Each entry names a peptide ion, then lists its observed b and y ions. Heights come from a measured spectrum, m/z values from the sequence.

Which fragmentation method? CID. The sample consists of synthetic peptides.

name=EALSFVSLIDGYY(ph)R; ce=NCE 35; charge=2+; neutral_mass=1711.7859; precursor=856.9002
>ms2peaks
401.20 : 40 b_4+
418.15 : 150 y_2+
548.27 : 40 b_5+
581.21 : 70 y_3+
583.27 : 30 y_9++
638.23 : 660 y_4+
647.34 : 200 b_6+
656.80 : 30 y_10++
700.32 : 60 y_11++
734.37 : 70 b_7+
753.26 : 830 y_5+
756.86 : 100 y_12++
792.38 : 90 y_13++
847.46 : 570 b_8+
866.34 : 420 y_6+
960.54 : 220 b_9+
979.43 : 290 y_7+
1066.46 : 1000 y_8+
1075.57 : 180 b_10+
1132.59 : 30 b_11+
1165.53 : 330 y_9+
1295.65 : 70 b_12+
1312.60 : 140 y_10+
1399.63 : 150 y_11+
1538.68 : 30 b_13+

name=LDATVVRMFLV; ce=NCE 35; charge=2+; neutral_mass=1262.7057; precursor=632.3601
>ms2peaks
229.12 : 40 b_2+
231.17 : 110 y_2+
300.16 : 20 b_3+
378.24 : 30 y_3+
382.73 : 50 y_6++
401.20 : 30 b_4+
443.74 : 30 b_8++
482.79 : 110 y_8++
500.27 : 140 b_5+
509.28 : 90 y_4+
517.28 : 300 b_9++
518.30 : 70 y_9++
573.82 : 1000 b_10++
575.82 : 80 y_10++
599.34 : 80 b_6+
665.38 : 180 y_5+
755.44 : 110 b_7+
764.45 : 370 y_6+
863.52 : 120 y_7+
886.48 : 120 b_8+
964.56 : 70 y_8+
1033.55 : 540 b_9+
1035.60 : 70 y_9+
1146.63 : 80 b_10+

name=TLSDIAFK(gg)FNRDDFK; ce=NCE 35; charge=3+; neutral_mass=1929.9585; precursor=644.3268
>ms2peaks
215.14 : 90 b_2+
294.18 : 110 y_2+
409.21 : 10 y_3+
417.20 : 20 b_4+
530.28 : 20 b_5+
592.30 : 20 y_8++
626.32 : 40 b_10++
665.83 : 70 y_9++
701.35 : 140 y_10++
704.37 : 10 b_11++
757.89 : 50 y_11++
815.40 : 90 y_12++
819.40 : 200 b_13++
858.92 : 1000 y_13++
892.93 : 10 b_14++
915.46 : 40 y_14++